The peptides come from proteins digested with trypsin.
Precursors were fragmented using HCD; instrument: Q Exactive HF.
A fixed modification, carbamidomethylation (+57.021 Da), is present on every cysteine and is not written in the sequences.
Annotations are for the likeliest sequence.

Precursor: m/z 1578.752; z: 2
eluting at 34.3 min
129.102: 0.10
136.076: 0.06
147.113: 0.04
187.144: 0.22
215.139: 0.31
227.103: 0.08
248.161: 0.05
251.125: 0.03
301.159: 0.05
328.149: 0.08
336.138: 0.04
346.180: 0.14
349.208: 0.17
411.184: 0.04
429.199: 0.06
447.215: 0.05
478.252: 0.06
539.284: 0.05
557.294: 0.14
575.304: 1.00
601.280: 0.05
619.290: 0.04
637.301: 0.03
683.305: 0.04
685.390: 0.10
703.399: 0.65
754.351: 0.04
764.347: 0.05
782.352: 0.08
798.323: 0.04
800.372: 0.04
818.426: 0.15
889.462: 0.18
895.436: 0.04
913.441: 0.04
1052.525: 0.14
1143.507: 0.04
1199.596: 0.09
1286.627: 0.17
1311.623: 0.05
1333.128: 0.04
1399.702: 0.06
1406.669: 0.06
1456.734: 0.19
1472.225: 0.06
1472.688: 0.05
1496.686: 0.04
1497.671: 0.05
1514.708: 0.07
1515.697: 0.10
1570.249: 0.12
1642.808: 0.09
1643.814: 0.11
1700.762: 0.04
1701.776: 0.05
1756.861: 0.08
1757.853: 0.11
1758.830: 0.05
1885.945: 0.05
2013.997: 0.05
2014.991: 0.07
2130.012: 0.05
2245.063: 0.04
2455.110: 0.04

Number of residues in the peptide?
The peptide is 27 residues long.

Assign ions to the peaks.
147.113 y1; 248.161 y2; 349.208 y3; 478.252 y4; 575.304 y5; 703.399 y6; 818.426 y7; 889.462 y8; 1052.525 y9; 1199.596 y10; 1286.627 y11; 1399.702 y12; 1456.734 y13; 1642.808 y14; 1756.861 y15; 2013.997 y17; 215.139 b2; 346.180 b3; 637.301 b6; 800.372 b7; 913.441 b8; 1143.507 b10; 1700.762 b14; 129.102 y1-H2O; 557.294 y5-H2O; 685.390 y6-H2O; 619.290 b6-H2O; 782.352 b7-H2O; 895.436 b8-H2O; 1496.686 b13-H2O; 1497.671 b13-NH3; 187.144 a2; 1570.249 precursor-NH3^2; 227.103 PE internal; 328.149 PET internal; 336.138 MFG internal; 429.199 PETT internal; 136.076 immonium Y; 1643.814 y14+i; 1701.776 b14+i; 1757.853 y15+i; 2014.991 y17+i

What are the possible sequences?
{"TLMFGSYLDDEKNWGLSFYADKPETTK": 0.99}

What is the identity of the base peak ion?
What appears at m/z 575.304 is y5, namely the last 5 residues (PETTK), charge 1+.

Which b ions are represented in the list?
b2, b3, b6, b7, b8, b10 and b14.

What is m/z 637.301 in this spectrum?
What appears at m/z 637.301 is b6, namely the first 6 residues (TLMFGS), charge 1+.